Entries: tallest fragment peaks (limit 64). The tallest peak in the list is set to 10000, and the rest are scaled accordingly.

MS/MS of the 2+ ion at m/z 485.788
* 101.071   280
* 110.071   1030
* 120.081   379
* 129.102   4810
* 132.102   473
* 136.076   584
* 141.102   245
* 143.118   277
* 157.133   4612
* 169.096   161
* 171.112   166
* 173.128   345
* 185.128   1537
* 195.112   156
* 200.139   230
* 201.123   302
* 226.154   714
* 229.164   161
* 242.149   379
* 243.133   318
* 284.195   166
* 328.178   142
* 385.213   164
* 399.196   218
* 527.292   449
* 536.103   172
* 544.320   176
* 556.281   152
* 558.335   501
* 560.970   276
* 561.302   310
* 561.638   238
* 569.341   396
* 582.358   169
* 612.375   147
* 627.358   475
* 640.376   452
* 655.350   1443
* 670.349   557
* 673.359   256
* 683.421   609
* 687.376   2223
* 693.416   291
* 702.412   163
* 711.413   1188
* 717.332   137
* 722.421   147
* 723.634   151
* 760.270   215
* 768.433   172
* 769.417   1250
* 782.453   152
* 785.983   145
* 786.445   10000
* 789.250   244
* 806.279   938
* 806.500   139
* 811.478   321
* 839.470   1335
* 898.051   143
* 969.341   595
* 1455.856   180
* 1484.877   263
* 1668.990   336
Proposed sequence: AIVERAAQL
Probability correct: 99%
PTMs: none; Calculated mass: 969.5607 Da; Explained intensity: 59%
Annotated peaks: 101.071 = Imm-Q; 132.102 = y1; 157.133 = a2; 185.128 = b2; 242.149 = y2-H2O; 243.133 = y2-NH3; 284.195 = b3; 558.335 = y5; 569.341 = b5; 640.376 = b6; 670.349 = y6-NH3; 683.421 = a7; 687.376 = y6; 711.413 = b7; 768.433 = y7-H2O; 769.417 = y7-NH3; 786.445 = y7; 811.478 = a8; 839.470 = b8

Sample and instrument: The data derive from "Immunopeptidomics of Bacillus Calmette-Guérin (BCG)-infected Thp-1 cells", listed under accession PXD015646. The sample: organism: Homo sapiens infected with Mycobacterium bovis BCG; strain: THP-1; material: macrophage-like cells (PMA-differentiated); treatment: infection with BCG-GFP; extract: HLA class I-bound peptides (W6/32 immunoprecipitation); fraction: pooled even HPLC fractions. The analysis was done without digesting the sample with a protease. Measured on Orbitrap Fusion Lumos.